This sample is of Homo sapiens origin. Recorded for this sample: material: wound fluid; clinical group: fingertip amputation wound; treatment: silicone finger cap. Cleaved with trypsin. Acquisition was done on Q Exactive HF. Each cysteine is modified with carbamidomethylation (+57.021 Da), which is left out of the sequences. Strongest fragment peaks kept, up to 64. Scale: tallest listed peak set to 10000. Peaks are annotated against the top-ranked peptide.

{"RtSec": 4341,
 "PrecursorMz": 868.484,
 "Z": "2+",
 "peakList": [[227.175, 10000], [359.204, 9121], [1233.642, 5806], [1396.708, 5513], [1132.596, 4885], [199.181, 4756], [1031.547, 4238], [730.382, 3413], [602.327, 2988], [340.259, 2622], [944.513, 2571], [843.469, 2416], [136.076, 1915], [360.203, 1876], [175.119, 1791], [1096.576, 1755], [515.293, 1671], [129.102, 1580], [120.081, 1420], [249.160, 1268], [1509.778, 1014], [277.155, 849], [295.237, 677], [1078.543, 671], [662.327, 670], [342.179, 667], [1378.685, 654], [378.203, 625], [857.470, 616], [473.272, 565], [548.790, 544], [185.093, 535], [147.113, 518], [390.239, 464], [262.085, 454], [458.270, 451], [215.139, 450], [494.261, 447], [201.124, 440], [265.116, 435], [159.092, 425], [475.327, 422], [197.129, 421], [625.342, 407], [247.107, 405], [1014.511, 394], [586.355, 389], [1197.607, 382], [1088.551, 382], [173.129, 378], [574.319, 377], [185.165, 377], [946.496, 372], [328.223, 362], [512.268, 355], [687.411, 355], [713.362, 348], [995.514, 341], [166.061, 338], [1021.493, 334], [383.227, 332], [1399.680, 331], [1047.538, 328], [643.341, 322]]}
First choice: no confident match
Observed mass: 1734.953 Da